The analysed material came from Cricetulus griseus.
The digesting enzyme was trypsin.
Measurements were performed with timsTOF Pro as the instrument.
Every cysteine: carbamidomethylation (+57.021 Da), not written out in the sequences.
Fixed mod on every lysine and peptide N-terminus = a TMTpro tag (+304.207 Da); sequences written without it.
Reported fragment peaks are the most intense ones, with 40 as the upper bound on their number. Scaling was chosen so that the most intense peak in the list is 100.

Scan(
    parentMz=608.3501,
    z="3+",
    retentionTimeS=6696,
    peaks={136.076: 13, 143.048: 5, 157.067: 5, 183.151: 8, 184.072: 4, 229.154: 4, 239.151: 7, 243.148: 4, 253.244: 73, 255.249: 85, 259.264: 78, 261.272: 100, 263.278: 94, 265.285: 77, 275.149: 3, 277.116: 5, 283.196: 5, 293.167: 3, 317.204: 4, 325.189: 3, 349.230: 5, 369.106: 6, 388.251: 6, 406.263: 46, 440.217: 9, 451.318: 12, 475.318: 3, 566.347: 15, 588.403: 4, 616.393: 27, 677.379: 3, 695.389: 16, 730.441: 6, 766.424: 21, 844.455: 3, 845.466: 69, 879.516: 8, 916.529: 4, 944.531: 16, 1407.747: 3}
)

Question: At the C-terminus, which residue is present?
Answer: Residue: lysine (K).

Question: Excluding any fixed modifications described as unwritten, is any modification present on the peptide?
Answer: No reportable modification.

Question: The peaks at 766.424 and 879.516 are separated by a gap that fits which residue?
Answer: The residue mass of leucine or isoleucine (L/I) is 113.084, which matches the gap of 113.092.

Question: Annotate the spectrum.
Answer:
* 451.318 = y1
* 566.347 = y2
* 695.389 = y3
* 766.424 = y4
* 879.516 = y5
* 406.263 = b1
* 616.393 = b3
* 730.441 = b4
* 845.466 = b5
* 944.531 = b6
* 677.379 = y3-H2O
* 475.318 = a2
* 588.403 = a3
* 325.189 = int PIN

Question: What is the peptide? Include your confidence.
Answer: TPINDVLAEDK
Estimated confidence: 99%

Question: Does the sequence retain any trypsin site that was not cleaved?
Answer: None present.

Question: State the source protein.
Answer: 28S ribosomal protein S22, mitochondrial (Mrps22, G3GSW2), residues 135 to 145.